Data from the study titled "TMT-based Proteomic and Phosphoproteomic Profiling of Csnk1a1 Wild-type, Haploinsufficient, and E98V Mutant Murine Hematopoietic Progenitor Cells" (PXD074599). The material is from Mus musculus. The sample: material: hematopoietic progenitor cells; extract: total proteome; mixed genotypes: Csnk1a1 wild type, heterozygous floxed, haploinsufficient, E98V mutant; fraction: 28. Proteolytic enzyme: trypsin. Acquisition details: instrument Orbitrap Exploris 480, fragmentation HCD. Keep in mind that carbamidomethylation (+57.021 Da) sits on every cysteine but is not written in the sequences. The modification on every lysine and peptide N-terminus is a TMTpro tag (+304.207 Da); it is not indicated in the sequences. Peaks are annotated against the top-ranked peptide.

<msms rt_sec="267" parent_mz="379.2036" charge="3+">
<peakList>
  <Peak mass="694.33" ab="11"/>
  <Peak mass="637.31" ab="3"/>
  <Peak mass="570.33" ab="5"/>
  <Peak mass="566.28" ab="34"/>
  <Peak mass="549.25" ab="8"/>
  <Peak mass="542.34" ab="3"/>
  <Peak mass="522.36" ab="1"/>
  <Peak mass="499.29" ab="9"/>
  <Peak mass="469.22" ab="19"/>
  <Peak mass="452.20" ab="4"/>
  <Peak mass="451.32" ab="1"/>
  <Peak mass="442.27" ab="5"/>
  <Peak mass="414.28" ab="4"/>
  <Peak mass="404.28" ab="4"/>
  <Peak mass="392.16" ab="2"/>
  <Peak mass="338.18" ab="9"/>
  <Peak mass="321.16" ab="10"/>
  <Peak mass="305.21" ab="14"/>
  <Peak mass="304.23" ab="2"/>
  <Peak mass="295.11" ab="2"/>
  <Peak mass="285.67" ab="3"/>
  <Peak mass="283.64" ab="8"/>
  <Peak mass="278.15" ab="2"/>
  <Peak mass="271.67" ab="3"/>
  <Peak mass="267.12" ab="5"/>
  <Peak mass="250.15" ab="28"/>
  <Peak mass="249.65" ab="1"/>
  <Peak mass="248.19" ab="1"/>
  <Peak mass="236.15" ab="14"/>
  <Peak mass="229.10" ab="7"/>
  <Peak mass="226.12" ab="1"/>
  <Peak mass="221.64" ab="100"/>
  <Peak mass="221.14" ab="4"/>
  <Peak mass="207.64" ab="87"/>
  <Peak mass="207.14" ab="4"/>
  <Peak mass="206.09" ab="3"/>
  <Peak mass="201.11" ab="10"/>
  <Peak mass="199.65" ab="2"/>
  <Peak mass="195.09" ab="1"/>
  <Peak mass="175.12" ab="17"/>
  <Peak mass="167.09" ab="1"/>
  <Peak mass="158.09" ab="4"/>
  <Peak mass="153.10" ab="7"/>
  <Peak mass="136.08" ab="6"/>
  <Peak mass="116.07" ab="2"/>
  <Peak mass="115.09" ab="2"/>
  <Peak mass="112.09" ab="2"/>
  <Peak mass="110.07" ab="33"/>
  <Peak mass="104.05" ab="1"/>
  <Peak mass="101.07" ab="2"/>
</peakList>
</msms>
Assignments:
  221.64 b1^2
  566.28 y4
  110.07 Imm-H
  250.15 b2^2
  469.22 y3
  175.12 y1
  305.21 whole tag
  694.33 y6
  321.16 y2-17
  201.11 internal PM-28
  499.29 b2
  338.18 y2
  283.64 y4^2
  549.25 y4-17
  229.10 internal PM
  136.08 Imm-Y
  442.27 b1
  267.12 internal MY-28
  570.33 b3
  158.09 y1-17
  414.28 a1
  452.20 y3-17
  637.31 y5
  285.67 b3^2
  542.34 a3
  392.16 internal PMY
  112.09 Imm-R-17
  295.11 internal MY
  104.05 Imm-M
  226.12 internal GAP
First choice: HGAPMYR
Probability correct: 0.99
Mods: only the fixed ones
Elemental formula: C44[13C]7H79N13[15N]2O12S
Precursor error: -3.4 ppm
Matched intensity: 72%
Backbone bonds with an ion: 6 of 6
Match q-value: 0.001
Protein match: Adenosine 3'-phospho 5'-phosphosulfate transporter 1 (Slc35b2, Q91ZN5)
Protein positions: 179-185